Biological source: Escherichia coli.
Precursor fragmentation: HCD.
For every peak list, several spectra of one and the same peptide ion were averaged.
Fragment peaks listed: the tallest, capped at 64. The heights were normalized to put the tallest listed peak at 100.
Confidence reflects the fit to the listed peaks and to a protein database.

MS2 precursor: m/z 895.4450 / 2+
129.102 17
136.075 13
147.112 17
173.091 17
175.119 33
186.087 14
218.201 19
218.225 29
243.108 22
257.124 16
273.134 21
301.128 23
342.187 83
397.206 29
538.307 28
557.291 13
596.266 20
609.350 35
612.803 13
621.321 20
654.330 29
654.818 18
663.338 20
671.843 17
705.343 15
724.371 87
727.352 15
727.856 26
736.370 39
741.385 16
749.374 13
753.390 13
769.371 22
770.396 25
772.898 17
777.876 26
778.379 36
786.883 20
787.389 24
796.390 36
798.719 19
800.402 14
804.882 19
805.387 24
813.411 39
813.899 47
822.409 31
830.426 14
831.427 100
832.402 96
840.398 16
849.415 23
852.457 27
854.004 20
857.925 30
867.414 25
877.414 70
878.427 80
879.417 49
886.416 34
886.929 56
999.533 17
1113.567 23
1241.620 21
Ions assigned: b2 +AN (186.087), b3 +R (342.187), b5 +PV (538.307), b6 +A (609.350), b7 +D (724.371), b8 +K (852.457), b9 +F (999.533), b10 +N (1113.567), b10²⁺ (557.291), b11 +Q (1241.620), b11²⁺ (621.321), b12²⁺ +T (671.843), b13²⁺ +E (736.370), b14²⁺ +T (786.883), b15²⁺ +A (822.409), b16²⁺ +A (857.925), b11-NH3²⁺ (612.803), b12-NH3²⁺ (663.338), b13-H2O²⁺ (727.352), b13-NH3²⁺ (727.856), b14-H2O²⁺ (777.876), b14-NH3²⁺ (778.379), b15-H2O²⁺ (813.411), b15-NH3²⁺ (813.899), b16-NH3²⁺ (849.415), precursor-NH3²⁺ (886.929), internal-TA (173.091), internal-NQ (243.108), b14²⁺ isotope (787.389)
Interpretation: ANRPVADKFNQTETAAG (near certain, 99%)
Modified residues: none | Explained intensity: 46% | From protein: Nitrite transporter NirC (nirC, P0AC26) | Protein positions: 252-268 | Species: Escherichia coli | Order taken from the database: A1-N2, P4-V5